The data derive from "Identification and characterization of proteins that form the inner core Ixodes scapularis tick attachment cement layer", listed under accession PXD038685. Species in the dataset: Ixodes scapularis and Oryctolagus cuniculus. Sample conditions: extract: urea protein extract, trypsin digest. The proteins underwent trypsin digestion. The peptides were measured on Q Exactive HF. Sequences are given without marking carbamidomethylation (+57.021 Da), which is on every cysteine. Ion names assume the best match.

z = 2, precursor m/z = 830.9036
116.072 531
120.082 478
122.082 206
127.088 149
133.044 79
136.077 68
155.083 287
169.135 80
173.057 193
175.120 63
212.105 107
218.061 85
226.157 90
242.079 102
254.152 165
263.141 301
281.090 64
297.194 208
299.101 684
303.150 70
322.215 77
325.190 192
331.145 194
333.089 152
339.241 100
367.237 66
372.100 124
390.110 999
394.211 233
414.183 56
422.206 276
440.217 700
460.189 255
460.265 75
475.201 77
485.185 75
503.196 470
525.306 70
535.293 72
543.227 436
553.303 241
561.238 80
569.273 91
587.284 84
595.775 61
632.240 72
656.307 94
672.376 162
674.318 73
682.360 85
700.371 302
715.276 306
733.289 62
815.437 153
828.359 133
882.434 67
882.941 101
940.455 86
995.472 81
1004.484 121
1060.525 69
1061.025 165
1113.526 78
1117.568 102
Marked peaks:
116.072: y1
263.141: y2
815.437: y8
173.057: b1
333.089: b2
390.110: b3
503.196: b4
632.240: b5
733.289: b6
700.371: y7-H2O
372.100: b3-H2O
485.185: b4-H2O
715.276: b6-H2O
828.359: b7-H2O
475.201: a4
212.105: internal-PGG
325.190: internal-LPGG
331.145: internal-CGL
440.217: internal-PGGID
460.189: internal-CGLE
553.303: internal-PGGIDL
120.082: imm. F
133.044: imm. C(cam)
Proposed sequence: [Carbamyl]-ECGLETLPGGIDLFP
ID confidence: 0.90
PTMs: carbamylation on the N-terminus
Calculated monoisotopic mass: 1659.7814 Da
Error: +6.8 ppm
Matched intensity: 54%
Backbone bonds with an ion: 9 of 14
Order not shown by the fragments: P8-L13